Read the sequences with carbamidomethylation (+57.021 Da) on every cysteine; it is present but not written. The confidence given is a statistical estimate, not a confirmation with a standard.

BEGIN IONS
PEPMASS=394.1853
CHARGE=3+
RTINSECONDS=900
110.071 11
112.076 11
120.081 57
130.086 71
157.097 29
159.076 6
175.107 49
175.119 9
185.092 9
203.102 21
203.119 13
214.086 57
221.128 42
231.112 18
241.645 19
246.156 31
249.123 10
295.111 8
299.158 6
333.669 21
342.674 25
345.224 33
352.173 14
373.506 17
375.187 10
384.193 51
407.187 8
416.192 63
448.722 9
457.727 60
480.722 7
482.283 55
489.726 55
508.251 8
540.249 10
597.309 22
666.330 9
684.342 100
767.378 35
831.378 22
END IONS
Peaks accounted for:
- 175.12: y(1) +R
- 246.16: y(2) +A
- 345.22: y(3) +V
- 482.28: y(4) +H
- 241.65: y(4)++
- 597.31: y(5) +D
- 299.16: y(5)++
- 684.34: y(6) +S
- 342.67: y(6)++
- 831.38: y(7) +M(+15.99)
- 416.19: y(7)++
- 489.73: y(8)++ +F
- 540.25: y(9)++ +T
- 203.10: b(2) +TT
- 666.33: y(6)-H2O
- 333.67: y(6)-H2O++
- 767.38: y(7)-CH4SO
- 384.19: y(7)-CH4SO++
- 407.19: y(7)-H2O++
- 457.73: y(8)-CH4SO++
- 480.72: y(8)-H2O++
- 508.25: y(9)-CH4SO++
- 185.09: b(2)-H2O
- 175.11: a(2)
- 221.13: internal TF-CO
- 231.11: internal TF-H2O
- 249.12: internal TF
- 295.11: internal FM(+15.99)
- 110.07: imm H
- 120.08: imm F
Peptide candidates:
1. TTFM(+15.99)SDHVAR (confidence 0.99)
Modifications: oxidation on M4
Calculated mass: 1179.5343 Da
Backbone bonds with an ion: 9 of 9
Observed mass: 1179.534 Da
Order not fixed by the main ion series: none

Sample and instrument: Recorded for this sample: run type: standard; material: synthetic tryptic peptide pool. The peptide ions were fragmented by HCD; the mass spectrometer was Orbitrap Fusion ETD. Source: synthetic peptides.